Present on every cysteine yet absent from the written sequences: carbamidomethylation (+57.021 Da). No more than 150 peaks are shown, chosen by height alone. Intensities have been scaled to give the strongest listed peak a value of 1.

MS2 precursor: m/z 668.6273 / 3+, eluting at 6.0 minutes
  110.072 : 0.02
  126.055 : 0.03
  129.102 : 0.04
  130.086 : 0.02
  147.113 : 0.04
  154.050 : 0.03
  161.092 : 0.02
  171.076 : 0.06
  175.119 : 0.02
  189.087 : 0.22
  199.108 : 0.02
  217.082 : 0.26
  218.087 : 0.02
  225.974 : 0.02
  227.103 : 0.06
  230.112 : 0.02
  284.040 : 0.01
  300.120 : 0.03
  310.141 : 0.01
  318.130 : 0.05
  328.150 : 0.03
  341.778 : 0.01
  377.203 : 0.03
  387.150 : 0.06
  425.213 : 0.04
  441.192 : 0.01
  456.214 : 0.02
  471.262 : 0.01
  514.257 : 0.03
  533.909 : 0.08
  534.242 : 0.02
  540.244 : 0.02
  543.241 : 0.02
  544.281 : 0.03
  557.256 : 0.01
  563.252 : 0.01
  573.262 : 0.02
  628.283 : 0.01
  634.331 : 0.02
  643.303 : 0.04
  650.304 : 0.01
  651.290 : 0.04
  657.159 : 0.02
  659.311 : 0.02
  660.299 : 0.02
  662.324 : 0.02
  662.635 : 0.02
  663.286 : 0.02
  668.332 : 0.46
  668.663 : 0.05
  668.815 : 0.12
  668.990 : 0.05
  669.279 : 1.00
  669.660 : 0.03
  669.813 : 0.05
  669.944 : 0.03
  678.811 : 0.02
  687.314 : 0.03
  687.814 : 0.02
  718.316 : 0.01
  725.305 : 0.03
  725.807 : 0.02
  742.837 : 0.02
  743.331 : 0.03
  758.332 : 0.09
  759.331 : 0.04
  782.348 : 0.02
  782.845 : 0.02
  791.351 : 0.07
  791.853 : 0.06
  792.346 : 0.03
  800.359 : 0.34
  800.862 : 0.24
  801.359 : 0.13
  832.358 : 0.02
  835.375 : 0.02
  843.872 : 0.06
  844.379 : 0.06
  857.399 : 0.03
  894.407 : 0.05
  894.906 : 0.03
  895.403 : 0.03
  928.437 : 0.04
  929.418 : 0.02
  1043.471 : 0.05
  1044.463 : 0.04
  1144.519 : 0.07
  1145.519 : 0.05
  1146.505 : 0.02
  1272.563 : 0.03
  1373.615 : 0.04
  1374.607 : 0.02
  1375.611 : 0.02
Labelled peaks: y1 147.113, y3 377.203, y4 514.257, y5 643.303, y6 758.332, y7 857.399, y8 928.437, y9 1043.471, y10 1144.519, y11 1272.563, y12 1373.615, y12^2 687.314, y14^2 800.359, y15^2 843.872, y16^2 894.407, b2 217.082, b3 318.130, y1-18 129.102, y1-17 130.086, y8-17^2 456.214, y11-17^2 628.283, y13-18^2 742.837, y13-17^2 743.331, y14-18^2 791.351, y15-17^2 835.375, b3-18 300.120, b4-18 387.150, a2 189.087, PE-28 internal 199.108, PE internal 227.103, TQ internal 230.112, PET-18 internal 310.141, PET internal 328.150, PETQT internal 557.256, imm H 110.072, b2+i 218.087, y12^2+i 687.814, y6+i 759.331, y14-18^2+i 791.853, y14^2+i 800.862, y14^2+2i 801.359, y15^2+i 844.379, y16^2+i 894.906, y16^2+2i 895.403, y10+i 1145.519, y12+i 1374.607, y12+2i 1375.611
First choice: SETSPETQTDAVDEHTEK
P(correct): 99%
PTMs: none
Calculated mass: 2002.8603 Da
Error: -0.1 ppm
Share of listed intensity explained: 50%
Bond coverage: 14 of 17
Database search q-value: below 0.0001
Neutral mass: 2002.860 Da
Residues the ladder does not order: S1-E2, P5-E6, T16-E17

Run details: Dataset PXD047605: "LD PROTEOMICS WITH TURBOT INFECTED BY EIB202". Derived from Scophthalmus maximus. Experimental condition: material: liver lipid droplets; time: 48 hours post-injection; treatment: PBS injection (control). Proteolytic enzyme: trypsin. Recorded with HCD fragmentation (instrument: Q Exactive HF).